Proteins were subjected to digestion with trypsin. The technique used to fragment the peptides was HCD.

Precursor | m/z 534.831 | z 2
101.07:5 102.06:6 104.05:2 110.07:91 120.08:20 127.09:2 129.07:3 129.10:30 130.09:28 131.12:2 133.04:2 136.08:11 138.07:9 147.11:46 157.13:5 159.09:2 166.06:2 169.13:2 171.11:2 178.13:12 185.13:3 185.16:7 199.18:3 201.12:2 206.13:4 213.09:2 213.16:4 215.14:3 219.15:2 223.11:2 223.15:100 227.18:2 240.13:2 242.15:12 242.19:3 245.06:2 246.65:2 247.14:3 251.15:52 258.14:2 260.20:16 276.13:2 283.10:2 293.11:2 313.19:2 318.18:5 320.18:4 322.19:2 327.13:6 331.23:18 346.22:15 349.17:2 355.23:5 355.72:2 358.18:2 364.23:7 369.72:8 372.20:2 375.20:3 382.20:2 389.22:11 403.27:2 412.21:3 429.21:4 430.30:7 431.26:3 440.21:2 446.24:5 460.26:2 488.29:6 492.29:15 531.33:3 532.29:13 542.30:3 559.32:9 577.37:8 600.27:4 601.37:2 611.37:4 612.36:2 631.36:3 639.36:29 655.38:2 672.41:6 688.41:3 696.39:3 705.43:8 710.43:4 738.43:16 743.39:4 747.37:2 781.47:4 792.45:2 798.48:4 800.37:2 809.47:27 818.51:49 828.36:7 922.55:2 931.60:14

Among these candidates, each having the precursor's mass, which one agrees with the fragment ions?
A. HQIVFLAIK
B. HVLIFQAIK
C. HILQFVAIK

Answer: C
b and y ion matches: 8 for A, 8 for B and 18 for C.

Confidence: 0.99
Peak labels: 101.07 imm. Q, 110.07 imm. H, 120.08 imm. F, 129.10 y1-18, 130.09 y1-17, 147.11 y1, 157.13 int(AI-28), 171.11 int(VA), 185.13 int(AI), 199.18 int(IL-28), 219.15 int(FV-28), 223.15 a2, 227.18 int(IL), 242.15 int(LQ), 242.19 y2-18, 246.65 b4^2+, 247.14 int(FV), 251.15 b2, 260.20 y2, 276.13 int(QF), 318.18 int(FVA), 320.18 b5^2+, 331.23 y3, 346.22 b3-18, 355.23 int(ILQ), 364.23 b3, 369.72 b6^2+, 375.20 int(QFV), 389.22 int(LQF), 430.30 y4, 446.24 int(QFVA), 488.29 int(LQFV), 492.29 b4, 577.37 y5, 611.37 a5, 639.36 b5, 688.41 y6-17, 705.43 y6, 710.43 a6, 738.43 b6, 781.47 a7, 809.47 b7, 818.51 y7, 922.55 b8, 931.60 y8